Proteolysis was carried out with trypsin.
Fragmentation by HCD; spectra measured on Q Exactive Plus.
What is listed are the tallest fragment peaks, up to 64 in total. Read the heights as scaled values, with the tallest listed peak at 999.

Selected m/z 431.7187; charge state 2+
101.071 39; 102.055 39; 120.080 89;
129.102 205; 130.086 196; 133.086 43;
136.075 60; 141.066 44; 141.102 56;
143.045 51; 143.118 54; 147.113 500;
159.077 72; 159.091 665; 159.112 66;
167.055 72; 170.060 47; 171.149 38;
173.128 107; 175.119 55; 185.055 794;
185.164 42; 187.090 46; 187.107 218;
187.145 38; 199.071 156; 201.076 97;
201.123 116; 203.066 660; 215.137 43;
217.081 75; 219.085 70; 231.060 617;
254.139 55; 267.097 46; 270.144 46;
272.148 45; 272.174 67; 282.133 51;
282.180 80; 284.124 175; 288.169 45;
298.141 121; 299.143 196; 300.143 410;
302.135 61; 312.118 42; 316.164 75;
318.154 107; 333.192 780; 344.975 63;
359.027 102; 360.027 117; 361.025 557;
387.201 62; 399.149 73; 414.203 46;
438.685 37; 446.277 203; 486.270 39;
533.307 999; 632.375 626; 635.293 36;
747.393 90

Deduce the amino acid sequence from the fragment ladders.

The precursor sits at m/z 431.7187 with charge 2+, so the neutral mass is 861.423 Da.

y series | from C-terminus | start H2O + H+ (19.018):
y1 147.113: +128.095 = K
y2 333.192: +186.079 = W
y3 446.277: +113.085 = L/I
y4 533.307: +87.030 = S
y5 632.375: +99.068 = V
Spacing between the final y ion and MH+: 230.06 = possibly D + D

What the steps support is [230.06 Da]VSLWK; they leave the rest open. Read L as L or I.

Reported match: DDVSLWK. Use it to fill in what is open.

230.06 Da is DD, whose residues add up to 230.054.
The peptide's calculated mass is 861.423 Da.

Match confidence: secure
Peak assignments: y1-H2O at 129.102; y1-NH3 at 130.086; y1 at 147.113; imm(W) at 159.091; internal VS-CO at 159.112; internal SL-CO at 173.128; internal VS at 187.107; internal SL at 201.123; a2 at 203.066; b2 at 231.060; a3 at 302.135; b3-H2O at 312.118; y2-NH3 at 316.164; y2 at 333.192; internal SLW at 387.201; b4-H2O at 399.149; y3 at 446.277; internal VSLW at 486.270; y4 at 533.307; y5 at 632.375